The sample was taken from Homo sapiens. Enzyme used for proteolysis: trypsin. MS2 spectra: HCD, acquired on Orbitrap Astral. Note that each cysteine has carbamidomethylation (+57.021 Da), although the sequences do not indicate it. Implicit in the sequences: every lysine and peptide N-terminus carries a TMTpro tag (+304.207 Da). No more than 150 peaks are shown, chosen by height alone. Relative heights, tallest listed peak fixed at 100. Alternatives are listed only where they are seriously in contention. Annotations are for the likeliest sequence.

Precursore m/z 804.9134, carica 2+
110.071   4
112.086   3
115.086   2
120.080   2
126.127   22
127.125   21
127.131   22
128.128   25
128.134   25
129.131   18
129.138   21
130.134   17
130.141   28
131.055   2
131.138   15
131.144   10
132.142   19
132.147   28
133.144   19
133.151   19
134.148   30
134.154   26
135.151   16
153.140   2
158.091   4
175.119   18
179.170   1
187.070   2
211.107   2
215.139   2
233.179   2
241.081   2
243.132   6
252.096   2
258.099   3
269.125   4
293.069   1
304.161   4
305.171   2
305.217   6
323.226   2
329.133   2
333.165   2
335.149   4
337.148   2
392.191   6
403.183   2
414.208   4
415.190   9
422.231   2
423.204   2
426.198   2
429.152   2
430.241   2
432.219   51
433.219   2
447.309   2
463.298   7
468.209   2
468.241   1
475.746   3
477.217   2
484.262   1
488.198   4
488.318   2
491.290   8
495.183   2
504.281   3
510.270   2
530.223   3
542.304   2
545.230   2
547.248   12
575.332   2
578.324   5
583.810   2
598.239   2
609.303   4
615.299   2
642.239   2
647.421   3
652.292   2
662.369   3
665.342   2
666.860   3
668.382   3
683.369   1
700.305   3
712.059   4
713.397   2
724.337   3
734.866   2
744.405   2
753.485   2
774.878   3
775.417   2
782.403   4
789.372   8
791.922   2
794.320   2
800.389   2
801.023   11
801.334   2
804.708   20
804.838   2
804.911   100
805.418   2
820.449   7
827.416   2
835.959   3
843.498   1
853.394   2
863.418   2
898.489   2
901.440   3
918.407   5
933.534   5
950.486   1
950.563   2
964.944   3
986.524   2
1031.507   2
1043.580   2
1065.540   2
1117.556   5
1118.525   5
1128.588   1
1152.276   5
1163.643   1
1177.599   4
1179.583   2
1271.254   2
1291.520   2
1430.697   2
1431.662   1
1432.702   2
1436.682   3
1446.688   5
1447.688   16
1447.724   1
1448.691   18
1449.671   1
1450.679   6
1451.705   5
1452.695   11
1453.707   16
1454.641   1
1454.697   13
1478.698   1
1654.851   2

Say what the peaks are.
175.119  y1 +R
304.161  y2 +E
432.219  y3 +Q
547.248  y4 +D
789.372  y6 +LE
918.407  y7 +E
1031.507  y8 +L
1118.525  y9 +S
491.290  b1 +W
578.324  b2 +S
820.449  b4 +LE
933.534  b5 +L
1177.599  b7 +ED
158.091  y1-NH3
414.208  y3-H2O
415.190  y3-NH3
530.223  y4-NH3
463.298  a1
804.911  parent(2+)
112.086  imm. R-NH3
126.127  reporter
127.125  reporter
127.131  reporter
128.128  reporter
128.134  reporter
129.131  reporter
129.138  reporter
130.134  reporter
130.141  reporter
131.138  reporter
131.144  reporter
132.142  reporter
132.147  reporter
133.144  reporter
133.151  reporter
134.148  reporter
134.154  reporter
135.151  reporter
433.219  y3 iso1
805.418  parent(2+) iso1

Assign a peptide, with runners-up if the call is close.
{"WSLELEDQER": "99%"}

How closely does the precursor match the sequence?
The calculated m/z is 804.9131, so the error is +0.4 ppm.